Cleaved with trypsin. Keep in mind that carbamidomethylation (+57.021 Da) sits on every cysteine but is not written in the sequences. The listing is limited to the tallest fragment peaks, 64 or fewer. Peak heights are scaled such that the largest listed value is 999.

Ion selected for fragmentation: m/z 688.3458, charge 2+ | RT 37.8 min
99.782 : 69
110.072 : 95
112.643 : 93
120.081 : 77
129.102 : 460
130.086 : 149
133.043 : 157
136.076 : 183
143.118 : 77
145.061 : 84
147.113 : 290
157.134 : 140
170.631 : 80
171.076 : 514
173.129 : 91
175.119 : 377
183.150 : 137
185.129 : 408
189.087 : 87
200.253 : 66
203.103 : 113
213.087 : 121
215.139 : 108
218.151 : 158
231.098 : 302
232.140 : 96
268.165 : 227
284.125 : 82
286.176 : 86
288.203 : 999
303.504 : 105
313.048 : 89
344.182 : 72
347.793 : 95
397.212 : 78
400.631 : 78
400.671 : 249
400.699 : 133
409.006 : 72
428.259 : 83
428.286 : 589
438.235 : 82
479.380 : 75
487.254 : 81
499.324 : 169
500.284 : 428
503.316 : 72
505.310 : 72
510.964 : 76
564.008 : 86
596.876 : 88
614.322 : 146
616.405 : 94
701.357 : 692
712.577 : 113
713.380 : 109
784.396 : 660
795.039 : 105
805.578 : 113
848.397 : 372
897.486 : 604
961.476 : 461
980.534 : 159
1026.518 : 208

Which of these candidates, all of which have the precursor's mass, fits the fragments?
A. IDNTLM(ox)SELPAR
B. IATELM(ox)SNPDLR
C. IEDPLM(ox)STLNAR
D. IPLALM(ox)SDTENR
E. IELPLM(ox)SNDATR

B, sequence IATELM(ox)SNPDLR. In terms of matched b and y ions, the counts are 1 for A, 9 for B, 1 for C, 1 for D and 2 for E.

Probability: 0.99
Ion assignments: 157.134 -> a2+, 175.119 -> y1+, 185.129 -> b2+, 268.165 -> b3-H2O+, 286.176 -> b3+, 288.203 -> y2+, 344.182 -> internal TEL, 397.212 -> b4-H2O+, 500.284 -> y4+, 614.322 -> y5+, 701.357 -> y6+, 784.396 -> y7-CH4SO+, 848.397 -> y7+, 961.476 -> y8+, 1026.518 -> y9-CH4SO+